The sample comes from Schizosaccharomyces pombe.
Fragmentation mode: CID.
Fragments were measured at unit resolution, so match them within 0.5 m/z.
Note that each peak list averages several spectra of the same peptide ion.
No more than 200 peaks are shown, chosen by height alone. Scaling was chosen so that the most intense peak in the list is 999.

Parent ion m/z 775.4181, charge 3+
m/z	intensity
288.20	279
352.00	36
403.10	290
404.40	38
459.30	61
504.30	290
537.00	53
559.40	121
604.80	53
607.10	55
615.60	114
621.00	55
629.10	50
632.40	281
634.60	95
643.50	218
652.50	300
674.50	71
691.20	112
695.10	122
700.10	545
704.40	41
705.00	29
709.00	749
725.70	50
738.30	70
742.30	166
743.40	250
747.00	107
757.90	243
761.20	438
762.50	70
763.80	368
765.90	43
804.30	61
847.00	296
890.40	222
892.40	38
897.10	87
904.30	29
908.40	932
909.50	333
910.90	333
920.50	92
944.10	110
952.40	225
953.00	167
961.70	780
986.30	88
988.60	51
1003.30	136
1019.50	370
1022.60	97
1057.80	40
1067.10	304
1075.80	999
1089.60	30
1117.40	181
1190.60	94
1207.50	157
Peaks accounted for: [(288.20, "y(2)"), (403.10, "y(3)"), (459.30, "b(8)++"), (504.30, "y(4)"), (559.40, "b(10)++"), (632.40, "y(5)"), (643.50, "b(11)-H2O++"), (652.50, "b(11)++"), (700.10, "y(17)+++ or b(12)-H2O++"), (709.00, "b(12)++"), (743.40, "y(6)-H2O"), (761.20, "y(6)"), (847.00, "b(14)++"), (890.40, "y(7)-H2O"), (908.40, "y(7)"), (909.50, "y(7) iso1"), (910.90, "b(15)++"), (952.40, "b(16)-H2O++"), (961.70, "b(16)++"), (1019.50, "b(17)++"), (1075.80, "b(18)++"), (1117.40, "b(10)"), (1207.50, "y(9)")]
Likeliest peptide: LLQQHTPVSIWLFEQTDIR 0.99
Mods: none | Formula: C107H166N28O30 | Calculated monoisotopic mass: 2323.2325 Da | Intensity explained: 71% | Cleavages seen: 10 of 18 | Protein match: Small nuclear ribonucleoprotein E (sme1, Q9USZ3) | Taxon: Schizosaccharomyces pombe | Stretches of unproven order: L1-V8, S9-I10